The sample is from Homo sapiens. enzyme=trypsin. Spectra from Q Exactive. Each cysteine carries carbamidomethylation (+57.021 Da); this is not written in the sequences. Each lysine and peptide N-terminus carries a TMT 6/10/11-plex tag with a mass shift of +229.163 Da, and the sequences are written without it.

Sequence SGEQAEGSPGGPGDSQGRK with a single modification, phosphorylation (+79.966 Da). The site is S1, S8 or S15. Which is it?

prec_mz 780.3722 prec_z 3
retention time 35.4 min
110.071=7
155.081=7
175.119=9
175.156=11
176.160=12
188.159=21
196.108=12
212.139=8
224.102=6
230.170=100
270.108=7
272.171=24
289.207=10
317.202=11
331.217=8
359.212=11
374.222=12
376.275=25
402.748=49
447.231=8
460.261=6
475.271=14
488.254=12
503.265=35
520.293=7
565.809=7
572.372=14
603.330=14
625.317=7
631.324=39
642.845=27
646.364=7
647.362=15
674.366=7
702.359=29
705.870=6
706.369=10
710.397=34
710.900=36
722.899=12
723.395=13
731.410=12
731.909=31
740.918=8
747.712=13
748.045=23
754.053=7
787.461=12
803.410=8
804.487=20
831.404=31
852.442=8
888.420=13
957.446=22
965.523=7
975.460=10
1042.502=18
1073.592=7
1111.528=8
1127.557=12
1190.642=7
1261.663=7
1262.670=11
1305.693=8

Evidence: b3 at 503.265, b4 at 631.324 and b6 at 831.404. Fits S8. Does not fit S1. The ions y5++ at 402.748, y11++ at 642.845 and y5 at 804.487 fit S8 and not S15. The answer is S8, corresponding to SGEQAEGS[+79.9663]PGGPGDSQGRK.

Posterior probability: 0.99
Marked peaks: intact tag at 230.170, y5++ at 402.748, b4 at 631.324, b3 at 503.265, b6 at 831.404, b5 at 702.359, y11++ at 642.845, y1 at 376.275, parent-H3PO4+++ 13C at 748.045, b8-H3PO4 at 957.446, y5 at 804.487, a3 at 475.271, a4 at 603.330, y3-NH3 at 572.372, parent-H3PO4+++ at 747.712, b7 at 888.420, y5-NH3 at 787.461, b2 at 374.222, b1 at 317.202, y13-H3PO4++ 13C at 706.369, a1 at 289.207, a6 at 803.410, b10-H3PO4 at 1111.528, a5 at 674.366, internal PG at 155.081, y8 at 1073.592, internal PGD at 270.108, y9++ at 565.809, y13-H3PO4++ at 705.870, y6++ at 460.261